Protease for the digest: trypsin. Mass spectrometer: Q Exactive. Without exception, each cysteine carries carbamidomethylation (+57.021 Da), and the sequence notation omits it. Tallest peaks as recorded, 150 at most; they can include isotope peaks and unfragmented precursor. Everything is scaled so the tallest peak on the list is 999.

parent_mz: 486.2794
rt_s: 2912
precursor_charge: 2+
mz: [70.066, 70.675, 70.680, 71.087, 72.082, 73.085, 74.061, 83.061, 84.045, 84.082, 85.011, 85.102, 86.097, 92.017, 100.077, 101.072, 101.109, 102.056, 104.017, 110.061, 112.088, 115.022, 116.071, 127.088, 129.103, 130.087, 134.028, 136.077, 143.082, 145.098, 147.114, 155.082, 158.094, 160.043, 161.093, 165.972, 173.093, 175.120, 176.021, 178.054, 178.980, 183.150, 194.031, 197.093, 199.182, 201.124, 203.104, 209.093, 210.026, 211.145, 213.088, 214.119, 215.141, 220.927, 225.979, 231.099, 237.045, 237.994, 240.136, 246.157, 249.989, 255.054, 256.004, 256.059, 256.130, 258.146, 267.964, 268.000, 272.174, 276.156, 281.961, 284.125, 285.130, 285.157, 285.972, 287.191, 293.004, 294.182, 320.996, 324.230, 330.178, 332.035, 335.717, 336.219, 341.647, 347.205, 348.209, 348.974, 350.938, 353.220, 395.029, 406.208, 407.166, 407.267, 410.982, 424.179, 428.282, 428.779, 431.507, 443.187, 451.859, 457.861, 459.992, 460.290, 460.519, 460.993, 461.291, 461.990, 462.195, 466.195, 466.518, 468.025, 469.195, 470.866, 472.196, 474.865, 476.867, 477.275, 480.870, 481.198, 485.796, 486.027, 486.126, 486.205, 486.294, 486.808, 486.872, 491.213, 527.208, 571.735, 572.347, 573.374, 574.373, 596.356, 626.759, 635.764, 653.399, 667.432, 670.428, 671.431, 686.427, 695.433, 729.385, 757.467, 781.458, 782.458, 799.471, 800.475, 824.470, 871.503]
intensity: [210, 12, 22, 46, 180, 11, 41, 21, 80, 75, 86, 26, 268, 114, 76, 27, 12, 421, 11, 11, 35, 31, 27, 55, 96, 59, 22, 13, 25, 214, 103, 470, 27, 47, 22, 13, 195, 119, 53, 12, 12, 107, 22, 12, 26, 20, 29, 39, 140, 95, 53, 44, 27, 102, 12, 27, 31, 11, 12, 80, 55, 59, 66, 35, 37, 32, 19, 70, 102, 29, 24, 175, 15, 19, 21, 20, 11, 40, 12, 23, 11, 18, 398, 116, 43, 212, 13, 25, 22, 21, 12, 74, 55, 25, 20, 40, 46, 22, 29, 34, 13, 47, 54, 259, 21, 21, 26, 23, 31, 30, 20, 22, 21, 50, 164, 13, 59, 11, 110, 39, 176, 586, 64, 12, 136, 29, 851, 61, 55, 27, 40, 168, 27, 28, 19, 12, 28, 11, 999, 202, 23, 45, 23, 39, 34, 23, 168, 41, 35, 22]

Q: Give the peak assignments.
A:
* 70.066 = imm P
* 74.061 = imm T
* 84.045 = imm E-H2O
* 86.097 = imm L/I
* 102.056 = imm E
* 112.088 = imm R-NH3
* 145.098 = a2+
* 155.082 = b2-H2O+
* 158.094 = y1-NH3+
* 173.093 = b2+
* 175.120 = y1+
* 183.150 = internal PL-CO
* 203.104 = internal TE-CO
* 211.145 = internal PL
* 213.088 = internal TE-H2O
* 215.141 = internal LT
* 231.099 = internal TE
* 246.157 = y2+
* 284.125 = b3-H2O+
* 285.130 = b3-H2O+ iso1
* 287.191 = y5++
* 324.230 = internal PLL
* 330.178 = y3-NH3+
* 335.717 = y6++
* 336.219 = y6++ iso1
* 347.205 = y3+
* 348.209 = y3+ iso1
* 460.290 = y4+
* 461.291 = y4+ iso1
* 477.275 = precursor-H2O++
* 573.374 = y5+
* 574.373 = y5+ iso1
* 653.399 = y6-NH3+
* 670.428 = y6+
* 671.431 = y6+ iso1
* 781.458 = y7-H2O+
* 782.458 = y7-H2O+ iso1
* 799.471 = y7+
* 800.475 = y7+ iso1

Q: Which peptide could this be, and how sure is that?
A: ATEPLLTAR
Match confidence: secure
Alternatives: nothing close

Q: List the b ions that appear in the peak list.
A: b2.